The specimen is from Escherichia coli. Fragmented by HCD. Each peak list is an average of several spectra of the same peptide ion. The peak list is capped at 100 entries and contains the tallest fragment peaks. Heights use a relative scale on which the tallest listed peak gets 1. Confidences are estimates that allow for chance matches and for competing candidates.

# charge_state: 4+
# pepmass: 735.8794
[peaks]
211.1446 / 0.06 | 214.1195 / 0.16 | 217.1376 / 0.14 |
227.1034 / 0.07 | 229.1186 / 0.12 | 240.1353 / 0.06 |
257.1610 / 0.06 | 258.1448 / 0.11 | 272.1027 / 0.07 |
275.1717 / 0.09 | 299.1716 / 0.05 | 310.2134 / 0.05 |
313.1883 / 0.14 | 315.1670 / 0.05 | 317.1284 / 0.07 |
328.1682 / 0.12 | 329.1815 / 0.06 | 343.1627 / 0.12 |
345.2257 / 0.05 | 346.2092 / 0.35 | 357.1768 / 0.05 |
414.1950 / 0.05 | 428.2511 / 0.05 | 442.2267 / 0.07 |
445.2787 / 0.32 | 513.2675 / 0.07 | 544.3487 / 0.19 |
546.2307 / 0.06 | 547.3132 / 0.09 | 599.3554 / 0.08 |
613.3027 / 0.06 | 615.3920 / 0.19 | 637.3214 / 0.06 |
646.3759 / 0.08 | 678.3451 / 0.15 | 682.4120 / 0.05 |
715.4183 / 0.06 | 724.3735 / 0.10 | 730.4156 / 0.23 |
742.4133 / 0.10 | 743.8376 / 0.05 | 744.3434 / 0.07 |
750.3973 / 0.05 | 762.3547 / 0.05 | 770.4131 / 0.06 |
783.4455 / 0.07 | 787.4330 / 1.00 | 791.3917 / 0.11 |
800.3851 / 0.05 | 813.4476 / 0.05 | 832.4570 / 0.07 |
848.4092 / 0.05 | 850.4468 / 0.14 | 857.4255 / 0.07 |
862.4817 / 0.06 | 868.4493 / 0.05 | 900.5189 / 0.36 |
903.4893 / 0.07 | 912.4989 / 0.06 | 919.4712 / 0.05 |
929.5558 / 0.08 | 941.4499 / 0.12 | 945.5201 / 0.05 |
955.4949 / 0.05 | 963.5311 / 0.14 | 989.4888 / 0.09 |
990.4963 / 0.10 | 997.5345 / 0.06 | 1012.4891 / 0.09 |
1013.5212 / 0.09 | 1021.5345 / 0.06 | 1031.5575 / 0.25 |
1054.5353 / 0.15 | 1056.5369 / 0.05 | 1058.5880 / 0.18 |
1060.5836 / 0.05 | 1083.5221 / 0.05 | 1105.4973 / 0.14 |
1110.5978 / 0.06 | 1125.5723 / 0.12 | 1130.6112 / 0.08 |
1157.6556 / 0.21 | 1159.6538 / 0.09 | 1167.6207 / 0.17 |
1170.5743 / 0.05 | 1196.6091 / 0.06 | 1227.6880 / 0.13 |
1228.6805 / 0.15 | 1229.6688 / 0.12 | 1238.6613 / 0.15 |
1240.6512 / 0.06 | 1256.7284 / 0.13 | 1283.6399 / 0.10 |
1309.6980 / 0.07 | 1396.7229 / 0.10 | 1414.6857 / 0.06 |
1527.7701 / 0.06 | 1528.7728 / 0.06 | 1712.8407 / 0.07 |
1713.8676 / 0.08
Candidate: GQMSAAGF(+0.98)TLAGADHAIIPVMLGDAVVAQK, probability 0.90
Modified residues: deamidation on F8 | Formula: C129H210N34O40S2 | Monoisotopic mass: 2939.4885 Da | Intensity explained: 46% | Bond coverage: 14 of 29 | Stretches of unproven order: G1-M3, S4-A6, G7-A16, Q29-K30
Peak labels: y2-H2O 257.16, y2-NH3 258.14, y2 275.17, internal VAQ 299.17, internal IPV 310.21, internal LAGA 313.19, b3 317.13, internal PVM 328.17, y3-NH3 329.18, internal GDAV 343.16, y3 346.21, internal LGDA 357.18, y4-NH3 428.25, y4 445.28, y5 544.35, b6 546.23, internal PVMLGD 613.30, y6 615.39, y7 730.42, b16^2+ 744.34, y8-NH3 770.41, y8 787.43, b18-H2O^2+ 848.41, b18^2+ 857.43, y9 900.52, b20^2+ 955.49, b21-NH3^2+ 1012.49, y10 1031.56, y11 1130.61, y12 1227.69, y12 isotope 1228.68, y12 2nd isotope 1229.67, b18 1713.87